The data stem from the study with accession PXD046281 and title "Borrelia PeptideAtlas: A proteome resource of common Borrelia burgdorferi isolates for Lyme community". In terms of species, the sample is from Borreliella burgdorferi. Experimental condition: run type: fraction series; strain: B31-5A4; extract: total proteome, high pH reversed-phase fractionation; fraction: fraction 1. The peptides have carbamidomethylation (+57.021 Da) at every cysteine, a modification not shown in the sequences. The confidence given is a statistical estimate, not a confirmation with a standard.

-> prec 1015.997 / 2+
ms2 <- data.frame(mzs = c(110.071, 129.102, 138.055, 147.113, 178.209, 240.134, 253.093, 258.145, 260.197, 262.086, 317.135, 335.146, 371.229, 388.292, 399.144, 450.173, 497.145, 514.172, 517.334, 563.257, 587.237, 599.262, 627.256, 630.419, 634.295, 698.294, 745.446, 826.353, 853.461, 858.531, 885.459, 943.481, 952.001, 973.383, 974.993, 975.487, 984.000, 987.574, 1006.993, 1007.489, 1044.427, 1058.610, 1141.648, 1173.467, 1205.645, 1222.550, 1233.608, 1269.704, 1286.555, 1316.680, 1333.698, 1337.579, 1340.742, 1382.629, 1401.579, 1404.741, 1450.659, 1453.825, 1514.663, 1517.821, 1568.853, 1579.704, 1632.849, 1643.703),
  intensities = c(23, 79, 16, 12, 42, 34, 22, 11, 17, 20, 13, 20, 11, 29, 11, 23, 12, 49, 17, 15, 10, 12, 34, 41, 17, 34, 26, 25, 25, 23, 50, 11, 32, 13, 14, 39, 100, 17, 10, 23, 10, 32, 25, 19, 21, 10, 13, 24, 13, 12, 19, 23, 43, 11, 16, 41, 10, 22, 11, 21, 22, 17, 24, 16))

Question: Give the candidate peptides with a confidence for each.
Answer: NM[Oxidation]HDLAQM[Oxidation]AEIDLEKIK
Confidence: 0.99

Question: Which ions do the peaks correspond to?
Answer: {"110.071": "H immonium", "129.102": "y1-H2O", "147.113": "y1", "240.134": "internal EK-H2O", "253.093": "internal HD", "258.145": "internal EK", "260.197": "y2", "262.086": "b2", "335.146": "b3-CH4SO", "371.229": "internal LEK", "388.292": "y3", "399.144": "b3", "450.173": "b4-CH4SO", "497.145": "b4-NH3", "514.172": "b4", "517.334": "y4", "563.257": "b5-CH4SO", "587.237": "b10²⁺", "599.262": "a5", "627.256": "b5", "630.419": "y5", "634.295": "b6-CH4SO", "698.294": "b6", "745.446": "y6", "826.353": "b7", "853.461": "y15-CH4SO²⁺", "858.531": "y7", "885.459": "y15²⁺", "973.383": "b8", "984.000": "precursor-CH4SO²⁺", "987.574": "y8", "1006.993": "precursor-H2O²⁺", "1007.489": "precursor-NH3²⁺", "1044.427": "b9", "1058.610": "y9", "1141.648": "y10-CH4SO", "1173.467": "b10", "1205.645": "y10", "1222.550": "b11-CH4SO", "1269.704": "y11-CH4SO", "1286.555": "b11", "1316.680": "y11-NH3", "1333.698": "y11", "1337.579": "b12-CH4SO", "1340.742": "y12-CH4SO", "1401.579": "b12", "1404.741": "y12", "1450.659": "b13-CH4SO", "1453.825": "y13-CH4SO", "1514.663": "b13", "1517.821": "y13", "1568.853": "y14-CH4SO", "1579.704": "b14-CH4SO", "1632.849": "y14", "1643.703": "b14"}

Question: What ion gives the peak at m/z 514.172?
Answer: The peak at m/z 514.172 is the ion b4, which here means the first 4 residues (NMHD), charge 1+.